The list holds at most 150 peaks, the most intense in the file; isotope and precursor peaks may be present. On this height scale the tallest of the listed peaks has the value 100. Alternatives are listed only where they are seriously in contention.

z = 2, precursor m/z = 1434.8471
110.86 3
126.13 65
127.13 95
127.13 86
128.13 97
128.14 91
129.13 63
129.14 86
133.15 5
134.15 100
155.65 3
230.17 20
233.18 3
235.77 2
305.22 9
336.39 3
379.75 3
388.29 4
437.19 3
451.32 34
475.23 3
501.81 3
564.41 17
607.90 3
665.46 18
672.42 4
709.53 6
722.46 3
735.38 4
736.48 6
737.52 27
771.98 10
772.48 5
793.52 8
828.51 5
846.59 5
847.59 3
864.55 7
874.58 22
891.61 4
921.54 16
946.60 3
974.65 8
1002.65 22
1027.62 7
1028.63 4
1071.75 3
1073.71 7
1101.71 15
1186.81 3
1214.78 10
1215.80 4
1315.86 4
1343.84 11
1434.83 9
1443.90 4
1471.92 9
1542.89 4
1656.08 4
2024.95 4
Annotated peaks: 451.32: y1 +K(+304.21); 564.41: y2 +I; 665.46: y3 +T; 793.52: y4 +Q; 864.55: y5 +A; 1027.62: y6 +Y; 737.52: b1 +(+304.21)-K(+304.21); 874.58: b2 +H; 1002.65: b3 +Q; 1101.71: b4 +V; 1214.78: b5 +L; 1343.84: b6 +E; 1471.92: b7 +Q; 771.98: b8^2 +A; 828.51: b9^2 +L; 921.54: b11^2 +AD; 709.53: a1; 846.59: a2; 974.65: a3; 1073.71: a4; 1186.81: a5; 1443.90: a7; 305.22: intact tag; 126.13: reporter ion; 127.13: reporter ion; 127.13: reporter ion; 128.13: reporter ion; 128.14: reporter ion; 129.13: reporter ion; 129.14: reporter ion; 133.15: reporter ion; 134.15: reporter ion; 772.48: b8^2 13C; 847.59: a2 13C; 1028.63: y6 13C; 1215.80: b5 13C
Proposed peptide: (+304.21)-K(+304.21)HQVLEQALADYAQTIK(+304.21)
Confidence: 0.99
Molecular formula: C111[13C]21H217N27[15N]6O36 | Calculated monoisotopic mass: 2867.6691 Da | Explained intensity: 90% | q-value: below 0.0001 | From protein: Spectrin beta chain (Sptbn2, Q68FG2) | Location: 1629-1645 | Organism: Mus musculus | Residues whose order the peaks leave open: A10-D11

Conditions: This one is from Mus musculus. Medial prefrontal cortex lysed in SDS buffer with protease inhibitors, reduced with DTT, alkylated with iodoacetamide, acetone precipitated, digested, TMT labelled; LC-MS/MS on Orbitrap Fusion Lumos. Experimental condition: material: medial prefrontal cortex. Digestion was done with trypsin. Spectrometer: Orbitrap Fusion Lumos.